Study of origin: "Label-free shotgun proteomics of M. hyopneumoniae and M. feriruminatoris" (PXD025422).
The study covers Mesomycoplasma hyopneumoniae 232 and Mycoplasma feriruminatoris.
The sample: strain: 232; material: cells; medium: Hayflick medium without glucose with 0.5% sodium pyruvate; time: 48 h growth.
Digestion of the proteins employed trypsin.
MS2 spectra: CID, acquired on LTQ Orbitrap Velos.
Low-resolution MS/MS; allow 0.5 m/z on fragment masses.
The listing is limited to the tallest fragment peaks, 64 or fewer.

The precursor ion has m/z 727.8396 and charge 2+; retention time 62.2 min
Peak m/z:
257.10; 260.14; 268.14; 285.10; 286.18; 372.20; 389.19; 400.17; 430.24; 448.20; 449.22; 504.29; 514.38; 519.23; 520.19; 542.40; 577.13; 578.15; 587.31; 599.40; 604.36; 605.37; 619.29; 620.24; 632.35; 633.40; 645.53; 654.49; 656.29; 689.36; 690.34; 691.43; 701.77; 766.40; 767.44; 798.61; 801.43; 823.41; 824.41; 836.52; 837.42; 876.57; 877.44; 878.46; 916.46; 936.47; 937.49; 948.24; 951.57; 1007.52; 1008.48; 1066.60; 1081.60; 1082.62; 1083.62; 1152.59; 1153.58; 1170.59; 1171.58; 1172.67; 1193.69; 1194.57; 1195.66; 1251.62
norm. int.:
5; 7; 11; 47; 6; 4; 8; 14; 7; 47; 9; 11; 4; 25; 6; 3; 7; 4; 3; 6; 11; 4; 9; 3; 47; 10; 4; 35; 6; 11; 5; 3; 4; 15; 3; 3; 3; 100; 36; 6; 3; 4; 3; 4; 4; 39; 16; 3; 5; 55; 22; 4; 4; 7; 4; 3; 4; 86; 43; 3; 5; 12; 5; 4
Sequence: FHYAIGFDDNAGK 0.99
Chemical formula: C67H91N17O20; Mass error: +1.4 ppm; Cleavages seen: 10 of 12; From protein: Uncharacterized protein (mhp493, Q600G2); Taxon: Mesomycoplasma hyopneumoniae
Fragment matches: b(2)-NH3+ 268.14; b(2)+ 285.10; y(4)-NH3+ 372.20; y(4)+ 389.19; b(3)-H2O+ 430.24; b(3)+ 448.20; b(3)+ isotope 449.22; y(5)+ 504.29; b(4)+ 519.23; b(4)+ isotope 520.19; a(5)+ 604.36; y(6)+ 619.29; y(6)+ isotope 620.24; b(5)+ 632.35; b(5)+ isotope 633.40; y(12)++ 654.49; b(6)+ 689.36; b(6)+ isotope 690.34; y(7)+ 766.40; y(7)+ isotope 767.44; y(8)+ 823.41; y(8)+ isotope 824.41; b(7)+ 836.52; b(7)+ isotope 837.42; y(9)+ 936.47; y(9)+ isotope 937.49; b(8)+ 951.57; y(10)+ 1007.52; y(10)+ isotope 1008.48; b(9)+ 1066.60; y(11)-NH3+ 1153.58; y(11)+ 1170.59; y(11)+ isotope 1171.58; b(11)+ 1251.62